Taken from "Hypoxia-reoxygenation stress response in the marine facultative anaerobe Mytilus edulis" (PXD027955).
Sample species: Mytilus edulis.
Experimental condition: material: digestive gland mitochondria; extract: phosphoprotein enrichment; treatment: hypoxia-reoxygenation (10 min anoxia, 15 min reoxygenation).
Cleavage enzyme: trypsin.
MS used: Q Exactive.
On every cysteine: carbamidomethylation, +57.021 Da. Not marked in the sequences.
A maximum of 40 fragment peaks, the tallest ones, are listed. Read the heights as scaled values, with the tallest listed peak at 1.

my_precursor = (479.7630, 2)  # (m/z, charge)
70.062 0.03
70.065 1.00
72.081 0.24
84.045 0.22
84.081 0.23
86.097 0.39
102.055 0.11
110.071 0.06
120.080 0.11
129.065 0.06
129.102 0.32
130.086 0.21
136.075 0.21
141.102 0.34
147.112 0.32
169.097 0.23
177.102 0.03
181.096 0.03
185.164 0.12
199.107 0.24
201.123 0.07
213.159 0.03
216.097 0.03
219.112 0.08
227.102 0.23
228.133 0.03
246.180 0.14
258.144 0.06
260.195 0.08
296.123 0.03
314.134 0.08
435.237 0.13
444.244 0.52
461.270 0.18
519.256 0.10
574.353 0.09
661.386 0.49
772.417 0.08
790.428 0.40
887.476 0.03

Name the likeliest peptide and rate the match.
APESLSQVK (prob. 99%)

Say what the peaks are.
m/z 70.065: P immonium
m/z 444.244: y8^2
m/z 661.386: y6
m/z 790.428: y7
m/z 86.097: L/I immonium
m/z 141.102: a2
m/z 129.102: y1-H2O
m/z 147.112: y1
m/z 72.081: V immonium
m/z 199.107: PE-CO internal
m/z 227.102: PE internal
m/z 169.097: b2
m/z 84.081: K-NH3 immonium
m/z 84.045: E-H2O immonium
m/z 130.086: y1-NH3
m/z 461.270: y4
m/z 246.180: y2
m/z 435.237: y8-H2O^2
m/z 102.055: E immonium
m/z 574.353: y5
m/z 772.417: y7-H2O
m/z 314.134: PES internal
m/z 201.123: SL internal
m/z 887.476: y8
m/z 216.097: SQ internal
m/z 296.123: PES-H2O internal
m/z 228.133: QV internal